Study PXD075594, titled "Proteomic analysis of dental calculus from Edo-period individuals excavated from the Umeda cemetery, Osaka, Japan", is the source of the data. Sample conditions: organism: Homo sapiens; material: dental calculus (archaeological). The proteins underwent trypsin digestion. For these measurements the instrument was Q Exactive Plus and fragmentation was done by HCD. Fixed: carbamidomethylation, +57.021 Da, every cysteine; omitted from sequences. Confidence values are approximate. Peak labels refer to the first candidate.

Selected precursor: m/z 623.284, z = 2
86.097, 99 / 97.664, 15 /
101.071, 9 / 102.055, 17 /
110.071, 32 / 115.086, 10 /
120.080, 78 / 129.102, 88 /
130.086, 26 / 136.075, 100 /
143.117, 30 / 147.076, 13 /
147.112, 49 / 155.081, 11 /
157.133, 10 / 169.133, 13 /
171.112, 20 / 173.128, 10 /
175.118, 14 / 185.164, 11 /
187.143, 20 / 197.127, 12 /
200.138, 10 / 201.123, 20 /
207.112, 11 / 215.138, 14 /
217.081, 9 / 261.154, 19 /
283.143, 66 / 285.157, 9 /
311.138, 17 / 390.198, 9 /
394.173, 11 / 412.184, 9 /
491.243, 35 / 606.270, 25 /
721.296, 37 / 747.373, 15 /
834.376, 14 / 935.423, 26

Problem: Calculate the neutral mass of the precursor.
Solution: Mass (neutral) 1244.553 Da, computed as (m/z − 1.00728) × 2.

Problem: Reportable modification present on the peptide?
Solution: No, nothing to report.

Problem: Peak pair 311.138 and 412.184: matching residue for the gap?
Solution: The residue mass of threonine (T) is 101.048, which matches the gap of 101.046.

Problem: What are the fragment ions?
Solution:
y1+ +K 147.112
y3+ +GG 261.154
y4+ +E 390.198
y5+ +T 491.243
y6+ +D 606.270
y7+ +D 721.296
y8+ +I 834.376
y9+ +T 935.423
b2+ +FY 311.138
b3+ +T 412.184
y1-H2O+ 129.102
y1-NH3+ 130.086
b3-H2O+ 394.173
a2+ 283.143
internal TI-CO 187.143
internal TI-H2O 197.127
internal TI 215.138
internal DT 217.081
immonium L/I 86.097
immonium E 102.055
immonium F 120.080
immonium Y 136.075

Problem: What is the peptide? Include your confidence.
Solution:
1. FYTIDDTEGGK (confident)